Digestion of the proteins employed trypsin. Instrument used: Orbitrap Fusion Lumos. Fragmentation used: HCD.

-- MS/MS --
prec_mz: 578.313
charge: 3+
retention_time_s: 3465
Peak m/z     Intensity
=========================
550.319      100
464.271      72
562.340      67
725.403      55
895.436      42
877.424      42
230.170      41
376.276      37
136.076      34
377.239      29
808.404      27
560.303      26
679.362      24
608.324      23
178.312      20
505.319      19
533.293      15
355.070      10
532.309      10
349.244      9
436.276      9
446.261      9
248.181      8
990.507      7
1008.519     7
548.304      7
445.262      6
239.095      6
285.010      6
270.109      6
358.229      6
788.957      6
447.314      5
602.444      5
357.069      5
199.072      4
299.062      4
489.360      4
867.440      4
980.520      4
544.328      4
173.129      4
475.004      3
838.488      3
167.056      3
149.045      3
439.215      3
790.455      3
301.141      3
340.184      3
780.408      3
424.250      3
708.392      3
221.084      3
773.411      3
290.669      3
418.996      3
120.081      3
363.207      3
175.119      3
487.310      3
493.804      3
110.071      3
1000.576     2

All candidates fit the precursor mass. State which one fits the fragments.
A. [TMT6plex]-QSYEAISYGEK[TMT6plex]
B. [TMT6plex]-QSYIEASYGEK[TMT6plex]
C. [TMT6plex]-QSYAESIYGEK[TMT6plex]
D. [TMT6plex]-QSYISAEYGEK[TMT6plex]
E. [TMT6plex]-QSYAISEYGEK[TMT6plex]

C

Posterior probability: 0.99
Marked peaks: y1 (376.276), y2 (505.319), y3 (562.340), y4 (725.403), y4^2 (363.207), y5 (838.488), b1 (358.229), b2 (445.262), b3 (608.324), b4 (679.362), b5 (808.404), b6 (895.436), b7 (1008.519), y2-H2O (487.310), y3-H2O (544.328), b6-H2O (877.424), b7-H2O (990.507), a5 (780.408), a6 (867.440), a7 (980.520), immonium Y (136.076), cleaved tag (230.170)